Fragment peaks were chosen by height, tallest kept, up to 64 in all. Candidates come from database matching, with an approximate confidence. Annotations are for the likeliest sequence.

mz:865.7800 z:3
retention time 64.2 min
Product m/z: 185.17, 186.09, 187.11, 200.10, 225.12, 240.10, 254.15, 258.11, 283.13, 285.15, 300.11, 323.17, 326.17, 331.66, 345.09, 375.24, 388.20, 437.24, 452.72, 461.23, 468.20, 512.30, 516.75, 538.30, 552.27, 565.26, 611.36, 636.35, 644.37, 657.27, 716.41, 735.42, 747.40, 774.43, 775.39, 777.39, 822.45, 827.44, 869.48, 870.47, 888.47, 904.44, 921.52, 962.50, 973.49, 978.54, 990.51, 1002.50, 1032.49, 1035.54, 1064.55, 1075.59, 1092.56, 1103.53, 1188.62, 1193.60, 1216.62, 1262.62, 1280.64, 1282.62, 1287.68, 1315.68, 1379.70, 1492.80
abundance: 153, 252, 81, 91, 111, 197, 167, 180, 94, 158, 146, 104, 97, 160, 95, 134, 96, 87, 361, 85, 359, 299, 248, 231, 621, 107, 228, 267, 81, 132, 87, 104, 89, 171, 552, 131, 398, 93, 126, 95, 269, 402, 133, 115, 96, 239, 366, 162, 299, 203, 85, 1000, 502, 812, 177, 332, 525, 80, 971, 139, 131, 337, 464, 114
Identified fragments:
1280.64	y11
1103.53	b10
552.27	b10²⁺
775.39	b7
1216.62	b11
1092.56	y9
1379.70	y12
904.44	b8
452.72	b8²⁺
468.20	b4
1315.68	b12
1193.60	y10
512.30	y4
1032.49	b9
888.47	y7
516.75	b9²⁺
611.36	y5
1035.54	y8
240.10	internal-EQ-H2O
258.11	internal-EQ
1188.62	a11
774.43	y6
331.66	b6²⁺
300.11	b2
375.24	y3
1492.80	y13
565.26	b5
388.20	b7²⁺
870.47	y7-H2O
283.13	b5²⁺
200.10	internal-QA
747.40	a7
437.24	internal-PPLE
187.11	internal-VS
1262.62	y11-H2O
Potential peptides:
#1 C[+39.9949]RPAPPLEQALVSTGFNYVHTVR	75%
Measured neutral mass: 2594.318 Da

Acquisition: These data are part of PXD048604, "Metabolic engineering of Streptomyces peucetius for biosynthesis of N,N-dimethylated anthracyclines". Source species: Streptomyces peucetius subsp. caesius. The proteins underwent trypsin digestion. MS/MS on Q Exactive HF, fragmentation by HCD.